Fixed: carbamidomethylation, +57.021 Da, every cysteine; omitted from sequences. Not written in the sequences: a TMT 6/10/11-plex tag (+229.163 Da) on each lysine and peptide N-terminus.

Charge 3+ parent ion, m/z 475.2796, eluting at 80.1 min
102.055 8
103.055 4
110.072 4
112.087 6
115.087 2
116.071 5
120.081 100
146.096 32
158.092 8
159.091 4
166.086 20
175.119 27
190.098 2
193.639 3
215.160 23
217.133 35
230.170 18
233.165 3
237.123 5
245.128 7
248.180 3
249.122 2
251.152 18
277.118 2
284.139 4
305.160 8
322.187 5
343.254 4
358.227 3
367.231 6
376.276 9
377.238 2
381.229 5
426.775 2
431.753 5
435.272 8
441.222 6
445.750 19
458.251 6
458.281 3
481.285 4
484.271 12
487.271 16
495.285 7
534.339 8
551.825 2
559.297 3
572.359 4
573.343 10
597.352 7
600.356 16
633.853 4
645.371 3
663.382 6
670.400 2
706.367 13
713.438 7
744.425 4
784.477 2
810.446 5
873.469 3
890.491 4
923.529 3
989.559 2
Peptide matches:
- RDIFEVLFR, probability 99%
Modifications: only the fixed ones | Formula: C64[13C]4H107N16[15N]O16 | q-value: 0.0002 | Source protein: Myotubularin (MTM1, A0A669DRL5) | Protein positions: 140-148 | Measured neutral mass: 1422.817 Da | Order not shown by the fragments: none
Ions assigned: 102.06 imm. E | 112.09 imm. R-NH3 | 120.08 imm. F | 158.09 y1-NH3 | 175.12 y1 | 193.64 b1(2+) | 230.17 whole tag | 249.12 int. FE-CO | 251.15 b2(2+) | 277.12 int. FE | 305.16 y2-NH3 | 322.19 y2 | 381.23 b4(2+) | 435.27 y3 | 445.75 b5(2+) | 484.27 b2-NH3 | 495.29 b6(2+) | 534.34 y4 | 551.83 b7(2+) | 597.35 b3-NH3 | 645.37 y5-H2O | 663.38 y5 | 744.43 b4-NH3 | 810.45 y6 | 873.47 b5-NH3 | 890.49 b5 | 923.53 y7 | 989.56 b6

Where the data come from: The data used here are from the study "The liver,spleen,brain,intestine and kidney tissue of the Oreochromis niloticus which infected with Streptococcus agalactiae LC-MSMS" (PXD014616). The sample was taken from Oreochromis niloticus niloticus. Conditions of this sample: fraction: 10. The digest was prepared with trypsin. How were the spectra acquired? On Q Exactive, using HCD.